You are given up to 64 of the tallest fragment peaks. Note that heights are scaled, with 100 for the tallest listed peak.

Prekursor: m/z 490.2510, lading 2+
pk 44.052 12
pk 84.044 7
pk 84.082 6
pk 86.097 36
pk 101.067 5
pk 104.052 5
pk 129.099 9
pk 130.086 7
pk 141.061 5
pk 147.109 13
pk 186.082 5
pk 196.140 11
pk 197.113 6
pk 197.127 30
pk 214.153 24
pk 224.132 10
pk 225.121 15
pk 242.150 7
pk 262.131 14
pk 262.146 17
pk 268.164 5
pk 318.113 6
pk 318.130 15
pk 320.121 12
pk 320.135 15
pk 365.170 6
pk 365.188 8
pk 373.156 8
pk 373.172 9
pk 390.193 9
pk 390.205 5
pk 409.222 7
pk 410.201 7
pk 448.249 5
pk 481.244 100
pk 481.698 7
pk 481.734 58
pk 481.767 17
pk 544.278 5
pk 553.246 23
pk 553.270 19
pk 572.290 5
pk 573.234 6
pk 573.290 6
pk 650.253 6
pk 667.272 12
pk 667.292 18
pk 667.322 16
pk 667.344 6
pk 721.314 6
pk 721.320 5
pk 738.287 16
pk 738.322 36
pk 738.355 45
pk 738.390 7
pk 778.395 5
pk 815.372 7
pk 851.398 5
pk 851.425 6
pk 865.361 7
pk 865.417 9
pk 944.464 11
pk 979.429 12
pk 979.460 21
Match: QLANYQDK (confidence 99%)
PTMs: none | Chemical formula: C42H66N12O15 | Cleavages seen: 7 of 7 | Species: Limosilactobacillus reuteri | Neutral mass: 978.487 Da | Residues whose order the peaks leave open: none
Annotated peaks: 84.044 [imm(Q-NH3)]; 84.082 [imm(K-NH3)]; 86.097 [imm(L/I)]; 101.067 [a(1)]; 129.099 [y(1)-H2O]; 130.086 [y(1)-NH3]; 147.109 [y(1)]; 214.153 [a(2)]; 224.132 [b(2)-H2O]; 225.121 [b(2)-NH3]; 242.150 [b(2)]; 262.146 [y(2)]; 373.172 [y(3)-NH3]; 390.193 [y(3)]; 409.222 [b(4)-H2O]; 410.201 [b(4)-NH3]; 481.244 [parent-H2O(2+)]; 481.734 [parent-NH3(2+)]; 553.270 [y(4)]; 572.290 [b(5)-H2O]; 650.253 [y(5)-NH3]; 667.292 [y(5)]; 721.314 [y(6)-NH3]; 738.355 [y(6)]; 815.372 [b(7)-H2O]; 851.425 [y(7)]

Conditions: The sample: organism: Lactobacillus reuteri; strain: ATCC 23272; material: cell pellet; time: 60 h growth; medium: MRS broth, anaerobic. Enzyme: trypsin. Measured on TripleTOF 5600.